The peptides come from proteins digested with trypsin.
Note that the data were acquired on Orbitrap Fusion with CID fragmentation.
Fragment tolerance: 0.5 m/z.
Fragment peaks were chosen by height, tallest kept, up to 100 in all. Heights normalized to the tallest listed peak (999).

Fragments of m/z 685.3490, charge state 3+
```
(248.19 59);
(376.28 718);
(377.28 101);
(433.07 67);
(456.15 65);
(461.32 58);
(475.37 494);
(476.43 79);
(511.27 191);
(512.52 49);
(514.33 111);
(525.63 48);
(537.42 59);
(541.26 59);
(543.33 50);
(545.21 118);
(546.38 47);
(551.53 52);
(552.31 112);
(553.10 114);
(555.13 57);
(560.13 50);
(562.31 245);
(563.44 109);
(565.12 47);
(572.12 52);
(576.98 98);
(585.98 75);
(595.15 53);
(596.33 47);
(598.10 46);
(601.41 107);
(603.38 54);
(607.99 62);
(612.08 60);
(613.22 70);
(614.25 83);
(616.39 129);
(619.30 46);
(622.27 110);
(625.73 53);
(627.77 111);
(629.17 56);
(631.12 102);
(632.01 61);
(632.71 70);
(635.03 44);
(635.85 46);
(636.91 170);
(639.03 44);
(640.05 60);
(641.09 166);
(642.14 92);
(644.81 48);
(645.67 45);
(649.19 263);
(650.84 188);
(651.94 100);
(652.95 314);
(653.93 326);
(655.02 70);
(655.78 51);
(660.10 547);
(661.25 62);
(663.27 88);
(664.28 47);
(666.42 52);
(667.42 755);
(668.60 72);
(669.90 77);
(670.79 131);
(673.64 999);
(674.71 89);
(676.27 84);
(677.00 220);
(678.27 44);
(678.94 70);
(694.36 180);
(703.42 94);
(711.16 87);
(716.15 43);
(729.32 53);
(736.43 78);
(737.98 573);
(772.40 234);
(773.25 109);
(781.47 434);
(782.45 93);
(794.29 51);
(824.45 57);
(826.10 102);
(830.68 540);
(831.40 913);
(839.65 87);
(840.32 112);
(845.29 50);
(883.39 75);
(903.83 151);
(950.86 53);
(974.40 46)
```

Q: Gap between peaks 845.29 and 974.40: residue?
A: It works out to 129.11, which fits glutamate (E) (residue mass 129.04).

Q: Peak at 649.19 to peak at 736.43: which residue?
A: Observed difference: 87.24. Matching residue: serine (S). Residue mass: 87.03.

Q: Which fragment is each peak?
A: y1 = 376.28 | b11-18^2 = 737.98 | b9^2 = 660.10 | y2 = 475.37 | b12-18^2 = 781.47 | y4 = 649.19 | y3 = 562.31 | b9-18^2 = 650.84 | b10-18^2 = 694.36 | b8^2 = 616.39 | b13^2 = 840.32 | b7^2 = 552.31 | y3 13C = 563.44 | a3 = 601.41 | y1 13C = 377.28 | b10^2 = 703.42 | y5 = 736.43 | b5 = 845.29 | b6 = 974.40

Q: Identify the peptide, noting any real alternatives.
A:
- (tmt)-NDK(ac)SEEEQSSSSVK(tmt) (0.99)

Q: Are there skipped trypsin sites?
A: None.